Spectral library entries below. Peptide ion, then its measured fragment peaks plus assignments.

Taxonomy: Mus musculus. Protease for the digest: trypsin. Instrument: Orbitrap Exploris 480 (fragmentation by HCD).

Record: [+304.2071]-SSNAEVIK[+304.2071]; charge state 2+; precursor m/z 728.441
892.475	100 = b6
793.406	97 = b5
451.323	88 = y1
1300.757	79
226.611	71
1295.740	69
1299.752	67
564.407	58 = y2
1005.561	53 = b7
230.172	51
1298.750	50
1294.742	41
663.476	38 = y3
664.362	34 = b4
392.249	32 = b1
593.325	31 = b3
305.215	23 = tag ion
765.410	20 = a5
792.519	17 = y4
863.558	16 = y5
1283.738	15
1151.667	15
1226.716	14
1293.748	14
233.182	13
1064.634	13 = y7
388.290	12
864.480	11 = a6
636.368	11 = a4
720.430	11 = precursor-NH3++ iso1
479.282	10 = b2
1282.733	10
719.933	9 = precursor-NH3++
1277.721	9
719.440	9 = precursor-H2O++
977.603	8 = y6
232.178	8
175.120	8
175.157	7
1281.731	7
272.174	6
700.408	6
1023.574	6
700.487	6
1022.582	5
173.151	5
874.464	5 = b6-H2O
450.320	5
565.331	5 = a3
793.358	5
891.482	4
872.485	4
575.314	4 = b3-H2O
1478.740	4
364.254	4 = a1
402.164	4 = int SNAE
1223.706	4
1370.311	4
475.324	4
1205.683	4
335.242	4
1101.418	4
1062.562	3
738.352	3
Conf.: 99%

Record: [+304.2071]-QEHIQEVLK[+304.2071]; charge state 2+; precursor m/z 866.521
619.414	100
699.379	98 = b3
451.323	97 = y1
1571.896	77
973.607	71
760.421	67
1576.913	67
1069.566	61 = b6
812.463	60 = b4
1575.909	59
463.287	58
562.319	50 = b2
1168.636	46 = b7
689.383	46
230.172	46
1574.906	45
706.446	44
376.254	42
920.581	41 = y5
1570.900	39
564.408	39 = y2
433.275	35 = b1
940.523	34 = b5
305.216	32 = tag ion
671.384	31 = a3
1033.665	29 = y6
1281.722	28 = b8
777.483	28
663.476	27 = y3
1270.742	27
1114.613	23
226.607	23
956.542	21
792.520	20 = y4
784.468	20 = a4
1027.581	19
226.615	17
858.013	16 = precursor-NH3++
1170.726	15 = y7
1044.643	14
232.178	14
732.427	14
388.290	13
903.553	13 = y5-NH3
1553.881	13
405.281	12 = a1
1558.894	12
820.443	12
1140.641	12 = a7
348.258	11
534.325	11 = a2
1096.602	11
1569.912	11
1500.862	10
1502.870	10
928.549	9
618.410	9
1299.759	9 = y8
1557.889	9
435.292	9
1041.572	9 = a6
902.569	8 = y5-H2O
661.388	8
535.288	8 = b6++
Conf.: 99%

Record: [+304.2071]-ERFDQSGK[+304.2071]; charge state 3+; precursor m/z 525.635
710.387	100
1264.651	77
709.886	69
426.733	67 = b4++
709.384	56
226.609	51
1262.641	51
707.879	50
1254.611	45
1260.634	45
1266.650	45
707.381	37
120.081	35 = Imm-F
1252.613	35
573.335	30 = b2-NH3
508.345	28 = y2
595.377	26 = y3
673.365	26
230.172	26
723.436	25 = y4
571.796	21
1250.619	21
852.459	21 = b4
451.323	18 = y1
701.877	17
305.215	17 = tag ion
697.340	17
835.431	16 = b4-NH3
175.120	16
434.259	15 = b1
696.335	15
1292.639	15
1290.638	15
706.883	14
1248.628	14
636.345	12
692.321	12
691.322	12
1288.628	12
1247.625	11
1190.605	11
695.332	11
1258.631	11
635.843	11
890.452	11
388.290	10
390.741	10
295.685	10 = b2++
1236.585	10
720.405	10 = b3-NH3
706.407	10 = y4-NH3
1189.601	9
700.873	9
1283.609	9
136.076	9
1243.611	9
1246.623	8
1142.582	8
1235.593	8
233.182	7
1281.613	7
1245.618	7
1270.678	7
672.362	7
Conf.: 99%